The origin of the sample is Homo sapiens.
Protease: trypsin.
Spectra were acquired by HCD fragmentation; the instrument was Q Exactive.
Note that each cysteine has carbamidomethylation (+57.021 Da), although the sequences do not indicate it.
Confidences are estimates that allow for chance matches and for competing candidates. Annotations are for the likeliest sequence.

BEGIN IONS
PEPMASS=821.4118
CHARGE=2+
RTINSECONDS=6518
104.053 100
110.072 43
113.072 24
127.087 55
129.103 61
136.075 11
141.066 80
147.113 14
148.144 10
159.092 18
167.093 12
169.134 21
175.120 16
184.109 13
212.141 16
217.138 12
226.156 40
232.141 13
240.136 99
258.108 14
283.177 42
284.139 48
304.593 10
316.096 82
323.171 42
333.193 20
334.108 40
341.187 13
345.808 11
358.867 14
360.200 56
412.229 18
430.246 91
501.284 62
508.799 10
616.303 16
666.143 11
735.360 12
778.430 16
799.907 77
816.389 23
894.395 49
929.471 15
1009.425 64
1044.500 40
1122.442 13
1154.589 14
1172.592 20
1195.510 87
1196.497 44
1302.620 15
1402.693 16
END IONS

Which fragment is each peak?
a1 at 113.07 | y1-H2O at 129.10 | b1 at 141.07 | y1 at 147.11 | Imm-W at 159.09 | a2 at 212.14 | b2 at 240.14 | b3-H2O at 323.17 | y2 at 333.19 | b3 at 341.19 | y3 at 430.25 | y4 at 501.28 | y5 at 616.30 | y7 at 816.39 | y8 at 929.47 | y9 at 1044.50 | y10-H2O at 1154.59 | y10 at 1172.59 | y12 at 1402.69

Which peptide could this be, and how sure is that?
(+43.01)-PVTEKDLAEDAPWK
Estimated probability: 0.90

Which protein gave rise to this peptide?
Filamin-B (FLNB, O75369), residues 2 to 15.